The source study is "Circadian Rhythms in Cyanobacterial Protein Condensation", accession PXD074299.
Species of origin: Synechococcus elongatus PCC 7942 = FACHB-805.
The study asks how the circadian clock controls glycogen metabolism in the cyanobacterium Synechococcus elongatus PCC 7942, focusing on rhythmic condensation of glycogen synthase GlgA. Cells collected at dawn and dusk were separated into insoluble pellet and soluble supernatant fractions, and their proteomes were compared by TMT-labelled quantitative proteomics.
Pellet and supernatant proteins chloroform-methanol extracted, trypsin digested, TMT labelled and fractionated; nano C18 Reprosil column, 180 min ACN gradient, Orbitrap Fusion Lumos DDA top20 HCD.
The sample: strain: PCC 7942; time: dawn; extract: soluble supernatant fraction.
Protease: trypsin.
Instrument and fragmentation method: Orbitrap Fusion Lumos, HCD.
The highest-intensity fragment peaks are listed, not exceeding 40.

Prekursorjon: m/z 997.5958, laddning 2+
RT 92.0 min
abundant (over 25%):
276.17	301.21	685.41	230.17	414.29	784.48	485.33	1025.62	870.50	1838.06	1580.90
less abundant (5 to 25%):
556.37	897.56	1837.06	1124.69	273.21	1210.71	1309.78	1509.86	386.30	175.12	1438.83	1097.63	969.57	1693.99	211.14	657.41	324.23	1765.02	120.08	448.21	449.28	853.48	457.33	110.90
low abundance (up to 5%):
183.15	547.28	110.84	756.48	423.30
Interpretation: [+229.1629]-AIAAEVLQVPLIVGDTR (confidence 99%)
Chemical formula: C87[13C]4H157N22[15N]O26 | Theoretical neutral mass: 1993.1775 Da | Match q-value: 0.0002 | Species: Synechococcus elongatus | Neutral mass: 1993.177 Da | Stretches of unproven order: P10-I12, G14-D15
Ion assignments: {"276.17": "y2", "301.21": "b1", "685.41": "b5", "230.17": "intact tag", "414.29": "b2", "784.48": "b6", "485.33": "b3", "1025.62": "b8", "870.50": "y8", "1580.90": "y15", "556.37": "b4", "897.56": "b7", "1124.69": "b9", "273.21": "a1", "1210.71": "y11", "1309.78": "y12", "1509.86": "y14", "386.30": "a2", "175.12": "y1", "1438.83": "y13", "1097.63": "y10", "969.57": "y9", "1693.99": "y16", "211.14": "internal PL", "657.41": "a5", "324.23": "internal PLI", "448.21": "y4", "853.48": "y8-NH3", "457.33": "a3", "183.15": "internal PL-CO", "547.28": "y5", "756.48": "a6", "423.30": "internal VPLI"}